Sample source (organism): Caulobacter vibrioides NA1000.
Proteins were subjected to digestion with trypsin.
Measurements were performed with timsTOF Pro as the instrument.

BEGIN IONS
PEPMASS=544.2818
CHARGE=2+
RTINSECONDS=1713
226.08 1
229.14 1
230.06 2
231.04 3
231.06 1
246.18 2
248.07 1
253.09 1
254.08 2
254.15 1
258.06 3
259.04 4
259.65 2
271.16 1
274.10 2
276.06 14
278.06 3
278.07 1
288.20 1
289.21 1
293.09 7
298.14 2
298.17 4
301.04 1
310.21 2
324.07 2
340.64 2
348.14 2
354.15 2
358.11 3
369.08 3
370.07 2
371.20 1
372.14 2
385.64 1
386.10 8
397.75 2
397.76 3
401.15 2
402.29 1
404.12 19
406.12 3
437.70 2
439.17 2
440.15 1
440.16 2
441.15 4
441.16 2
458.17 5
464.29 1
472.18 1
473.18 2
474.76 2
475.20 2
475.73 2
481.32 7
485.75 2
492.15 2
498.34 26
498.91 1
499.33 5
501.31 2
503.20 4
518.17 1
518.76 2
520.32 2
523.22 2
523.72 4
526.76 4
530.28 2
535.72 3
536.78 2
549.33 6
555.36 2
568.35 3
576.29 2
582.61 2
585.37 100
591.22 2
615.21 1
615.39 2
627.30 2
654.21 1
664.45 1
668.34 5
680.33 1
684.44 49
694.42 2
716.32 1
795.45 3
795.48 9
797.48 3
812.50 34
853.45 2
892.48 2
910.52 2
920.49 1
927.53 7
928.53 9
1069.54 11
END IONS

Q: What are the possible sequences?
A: C[Carbamidomethyl]DQVSPLIR (prob. 99%)

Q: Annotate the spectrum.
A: 585.37 y5 | 684.44 y6 | 812.50 y7 | 498.34 y4 | 404.12 b3 | 276.06 b2 | 795.48 y7-NH3 | 928.53 y8 iso1 | 927.53 y8 | 481.32 y4-NH3 | 298.17 internal-SPL | 503.20 b4 | 568.35 y5-NH3 | 258.06 b2-H2O | 475.20 a4 | 397.75 y7-H2O++ | 248.07 a2 | 288.20 y2

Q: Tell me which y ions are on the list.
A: y2, y4, y5, y6, y7 and y8.

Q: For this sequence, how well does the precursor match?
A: From the calculated m/z, 544.2819, an error of -0.1 ppm follows.